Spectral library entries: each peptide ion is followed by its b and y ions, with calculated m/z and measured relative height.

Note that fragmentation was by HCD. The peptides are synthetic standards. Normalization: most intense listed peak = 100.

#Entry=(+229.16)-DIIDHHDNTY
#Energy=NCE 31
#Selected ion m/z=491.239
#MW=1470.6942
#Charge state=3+
#ProductMz  Relative intensity  label
686.392  100  b4
538.272  86  b7^2+
595.294  85  b8^2+
458.281  67  b2
823.451  63  b5
182.081  54  y1
345.197  22  b1
480.759  19  b6^2+
571.365  15  b3
645.817  13  b9^2+
283.129  12  y2
412.229  6  b5^2+
901.344  3  y7
649.258  2  y5
786.317  2  y6
960.510  1  b6

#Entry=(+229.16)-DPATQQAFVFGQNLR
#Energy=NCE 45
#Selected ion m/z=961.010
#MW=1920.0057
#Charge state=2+
#ProductMz  Relative intensity  label
345.197  100  b1
175.119  32  y1
513.287  20  b3
614.335  13  b4
442.250  11  b2
742.393  11  b5
870.452  9  b6
941.489  9  b7
1576.823  9  y14
288.203  8  y2
587.326  8  y5
734.394  7  y6
980.531  4  y8
1051.568  4  y9
402.246  3  y3
833.463  3  y7
530.305  2  y4
1088.557  2  b8
1179.627  2  y10
1307.686  1  y11

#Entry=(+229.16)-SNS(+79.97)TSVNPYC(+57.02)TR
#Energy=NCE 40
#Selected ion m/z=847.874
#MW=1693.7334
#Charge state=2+
#ProductMz  Relative intensity  label
175.119  100  y1
696.313  74  y5
317.202  67  b1
431.245  55  b2
810.356  41  y6
276.167  30  y2
436.197  24  y3
996.457  17  y8
909.425  14  y7

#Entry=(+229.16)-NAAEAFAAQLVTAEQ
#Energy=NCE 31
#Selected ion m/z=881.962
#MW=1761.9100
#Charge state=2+
#ProductMz  Relative intensity  label
686.367  100  b5
904.473  100  b7
1103.568  100  b9
833.435  96  b6
975.510  93  b8
147.076  57  y1
1216.652  54  b10
615.330  39  b4
276.119  36  y2
1315.721  36  b11
448.204  32  y4
486.287  18  b3
347.156  14  y3
547.272  11  y5
1416.768  11  b12
415.250  7  b2
344.213  4  b1
660.356  4  y6
859.452  4  y8

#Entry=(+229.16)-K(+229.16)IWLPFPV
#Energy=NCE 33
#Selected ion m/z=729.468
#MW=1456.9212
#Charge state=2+
#ProductMz  Relative intensity  label
622.402  100  b6^2+
215.139  95  y2
500.341  69  b4^2+
999.676  43  b4
548.868  24  b5^2+
1243.797  24  b6
886.591  18  b3
459.260  10  y4
700.512  6  b2
587.428  5  b1
362.207  3  y3
572.344  3  y5
670.928  3  b7^2+

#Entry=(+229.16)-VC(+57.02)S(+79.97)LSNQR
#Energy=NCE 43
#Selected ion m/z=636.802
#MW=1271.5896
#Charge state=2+
#ProductMz  Relative intensity  label
175.119  100  y1
329.239  89  b1
489.269  32  b2
303.178  25  y2
617.337  25  y5
504.252  22  y4
417.220  14  y3
856.384  2  b5

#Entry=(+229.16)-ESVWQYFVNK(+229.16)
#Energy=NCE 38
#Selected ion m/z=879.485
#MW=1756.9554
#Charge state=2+
#ProductMz  Relative intensity  label
446.245  100  b2
545.313  100  b3
490.319  86  y2
859.451  72  b5
359.213  64  b1
376.276  60  y1
736.456  53  y4
731.393  51  b4
589.387  47  y3
899.519  45  y5
1022.514  36  b6
1169.583  24  b7
1027.577  22  y6
1213.657  19  y7
1268.651  10  b8
1399.757  5  y9
1312.725  4  y8
1382.694  4  b9

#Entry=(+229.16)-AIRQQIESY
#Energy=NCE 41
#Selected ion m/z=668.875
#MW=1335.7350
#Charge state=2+
#ProductMz  Relative intensity  label
182.081  100  y1
414.291  95  b2
301.207  73  b1
413.758  69  b5^2+
698.451  56  b4
570.393  55  b3
269.113  44  y2
534.822  42  b7^2+
826.510  34  b5
349.729  23  b4^2+
470.301  16  b6^2+
578.338  14  b8^2+
1036.542  14  y8
923.458  11  y7
939.594  11  b6

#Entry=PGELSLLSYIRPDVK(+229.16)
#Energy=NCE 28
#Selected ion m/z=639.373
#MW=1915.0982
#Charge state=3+
#ProductMz  Relative intensity  label
760.456  100  y11^2+
660.398  81  y9^2+
603.856  67  y8^2+
284.124  51  b3
716.940  50  y10^2+
910.030  41  y14^2+
816.998  37  y12^2+
397.208  32  b4
881.519  18  y13^2+
560.340  17  y7^2+
155.081  16  b2
475.344  12  y2
484.240  12  b5
376.276  11  y1
597.324  11  b6
422.266  9  y5^2+
478.808  9  y6^2+
615.348  9  b11^2+
687.424  8  y4
710.408  7  b7
721.388  4  b13^2+
344.216  2  y4^2+

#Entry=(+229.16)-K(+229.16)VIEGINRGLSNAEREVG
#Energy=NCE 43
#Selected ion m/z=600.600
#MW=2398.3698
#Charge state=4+
#ProductMz  Relative intensity  label
493.326  100  b5^2+
343.752  46  b2^2+
736.384  45  y14^2+
580.689  43  b12^3+
294.218  42  b1^2+
861.406  42  y8
1031.512  38  y10
464.815  37  b4^2+
549.868  34  b6^2+
460.251  33  y4
400.294  30  b3^2+
647.383  30  b14^3+
606.889  29  b7^2+
660.331  20  y6
604.368  19  b13^3+
800.906  19  y15^2+
857.448  19  y16^2+
906.982  18  y17^2+
774.374  16  y7
870.530  16  b12^2+
175.108  14  y2
974.490  12  y9
542.675  9  b11^3+
587.428  9  b1
589.294  8  y5

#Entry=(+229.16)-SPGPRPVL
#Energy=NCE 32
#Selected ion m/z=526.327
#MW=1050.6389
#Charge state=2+
#ProductMz  Relative intensity  label
362.719  100  b5^2+
317.202  72  b1
460.779  33  b7^2+
735.451  33  y7
328.223  23  y3
471.276  20  b3
231.170  5  y2
411.245  4  b6^2+
368.229  3  y7^2+
581.377  3  y5
724.430  3  b5
132.102  2  y1
638.398  2  y6

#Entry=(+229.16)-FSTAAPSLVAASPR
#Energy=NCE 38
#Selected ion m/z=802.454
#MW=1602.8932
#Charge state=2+
#ProductMz  Relative intensity  label
377.239  100  b1
707.393  89  b5
636.355  70  b4
272.172  62  y2
897.515  53  y9
464.271  49  b2
565.318  48  b3
175.119  31  y1
1227.669  28  y13
968.552  23  y10
891.477  22  b7
359.204  20  y3
1004.561  20  b8
1039.589  20  y11
501.278  17  y5
430.241  15  y4
1140.637  14  y12
600.346  9  y6
1103.630  8  b9
713.430  5  y7
800.462  5  y8
1174.667  5  b10
484.780  2  y10^2+
1245.704  2  b11
449.261  1  y9^2+
804.445  1  b6